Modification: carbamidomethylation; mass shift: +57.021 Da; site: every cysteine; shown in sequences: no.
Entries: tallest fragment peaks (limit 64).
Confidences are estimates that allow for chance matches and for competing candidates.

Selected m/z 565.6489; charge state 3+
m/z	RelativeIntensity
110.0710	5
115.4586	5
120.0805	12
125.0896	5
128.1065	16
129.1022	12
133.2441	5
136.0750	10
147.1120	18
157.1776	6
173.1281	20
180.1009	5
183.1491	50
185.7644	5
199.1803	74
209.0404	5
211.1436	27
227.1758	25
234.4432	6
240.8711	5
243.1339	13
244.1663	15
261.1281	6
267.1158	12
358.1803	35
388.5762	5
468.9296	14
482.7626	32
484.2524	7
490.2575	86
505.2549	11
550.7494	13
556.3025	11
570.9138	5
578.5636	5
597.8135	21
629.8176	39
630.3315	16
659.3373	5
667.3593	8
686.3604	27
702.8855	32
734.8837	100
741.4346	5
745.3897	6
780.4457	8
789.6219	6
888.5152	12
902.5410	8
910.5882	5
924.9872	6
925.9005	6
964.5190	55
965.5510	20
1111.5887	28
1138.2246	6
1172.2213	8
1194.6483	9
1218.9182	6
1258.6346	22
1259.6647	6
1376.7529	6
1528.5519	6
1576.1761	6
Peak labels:
y1 +K	147.1120
y5	667.3593
y6 +L	780.4457
y8 +PS	964.5190
y8++	482.7626
y9 +F	1111.5887
y9++	556.3025
y10 +M[Oxidation]	1258.6346
y10++	629.8176
y11++ +I	686.3604
y12++ +P	734.8837
y12+++	490.2575
b2 +IL	227.1758
y1-H2O	129.1022
y12-CH4SO++	702.8855
a2	199.1803
internal LP-CO	183.1491
internal LP	211.1436
internal IM[Oxidation]	261.1281
internal PIM[Oxidation]	358.1803
imm F	120.0805
imm Y	136.0750
Proposed sequence: ILPIM[Oxidation]FPSLYRNSK
Match probability: 0.99
Close rivals: -
Mods: oxidation on M5 | Formula: C79H127N19O20S | Monoisotopic mass: 1693.9225 Da | Precursor mass error: +1.4 ppm | Backbone bonds with an ion: 8 of 13 | From protein: Serine/threonine-protein phosphatase 2A 56 kDa regulatory subunit gamma isoform (PPP2R5C, Q13362) | Residues: 366-379

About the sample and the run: Sample species: Homo sapiens. Digested with trypsin. Fragmentation method: HCD.